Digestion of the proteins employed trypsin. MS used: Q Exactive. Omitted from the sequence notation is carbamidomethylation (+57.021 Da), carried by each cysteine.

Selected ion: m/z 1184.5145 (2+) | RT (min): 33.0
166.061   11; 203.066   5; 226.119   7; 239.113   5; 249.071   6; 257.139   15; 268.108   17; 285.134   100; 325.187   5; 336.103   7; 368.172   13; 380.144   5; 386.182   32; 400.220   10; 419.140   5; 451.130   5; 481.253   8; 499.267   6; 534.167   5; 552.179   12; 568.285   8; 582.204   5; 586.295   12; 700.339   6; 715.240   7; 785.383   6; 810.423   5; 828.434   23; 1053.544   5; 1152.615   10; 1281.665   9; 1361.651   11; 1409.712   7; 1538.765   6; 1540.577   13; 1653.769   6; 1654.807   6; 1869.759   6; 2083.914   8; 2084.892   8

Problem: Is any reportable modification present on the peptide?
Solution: None.

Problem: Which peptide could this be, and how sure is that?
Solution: FHTLSGGKPQVEGAEDYTDSDD, probability 0.99

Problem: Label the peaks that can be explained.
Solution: y2 (249.071); y3 (336.103); y4 (451.130); y5 (552.179); y6 (715.240); y14 (1540.577); y18 (1869.759); b2 (285.134); b3 (386.182); b4 (499.267); b5 (586.295); b7 (700.339); b8 (828.434); b10 (1053.544); b11 (1152.615); b12 (1281.665); b14 (1409.712); b15 (1538.765); b16 (1653.769); y5-H2O (534.167); b3-H2O (368.172); b4-H2O (481.253); b5-H2O (568.285); b8-H2O (810.423); a2 (257.139); internal-DS (203.066); internal-PQ (226.119); internal-HT (239.113); internal-PQV (325.187); internal-DYT (380.144); internal-TDSD (419.140)

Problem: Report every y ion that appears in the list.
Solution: y2, y3, y4, y5, y6, y14 and y18.

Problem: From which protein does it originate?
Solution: Macrodomain Ori protein (maoP, P0ADN4), residues 91 to 112.

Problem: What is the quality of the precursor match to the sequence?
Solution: Taking 1184.5142 as the calculated m/z, the error equals +0.2 ppm.